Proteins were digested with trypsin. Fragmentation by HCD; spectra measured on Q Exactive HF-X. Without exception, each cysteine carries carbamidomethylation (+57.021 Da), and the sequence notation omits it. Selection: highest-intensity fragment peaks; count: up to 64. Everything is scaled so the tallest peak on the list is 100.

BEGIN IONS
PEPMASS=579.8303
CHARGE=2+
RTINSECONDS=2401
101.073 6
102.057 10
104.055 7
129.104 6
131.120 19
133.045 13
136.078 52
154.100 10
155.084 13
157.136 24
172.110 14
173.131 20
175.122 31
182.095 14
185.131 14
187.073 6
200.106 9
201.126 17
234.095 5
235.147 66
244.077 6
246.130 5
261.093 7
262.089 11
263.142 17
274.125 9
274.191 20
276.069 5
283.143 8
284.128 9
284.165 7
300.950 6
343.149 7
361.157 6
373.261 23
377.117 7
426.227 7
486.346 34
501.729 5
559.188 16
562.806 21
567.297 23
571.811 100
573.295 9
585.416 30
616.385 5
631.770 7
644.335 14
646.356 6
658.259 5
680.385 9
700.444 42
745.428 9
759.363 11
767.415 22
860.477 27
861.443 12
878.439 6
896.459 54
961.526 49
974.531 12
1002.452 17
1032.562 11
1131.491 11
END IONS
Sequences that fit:
- AILSQGLEEAK, 55%
- LAKDDTQVIR, 5%
The fragments do not clearly separate these candidates.
Precursor neutral mass: 1157.646 Da
Fragment annotation under the best match:
a2 157.136
b2 185.131
y2-NH3 201.126
y8 861.443
y9 974.531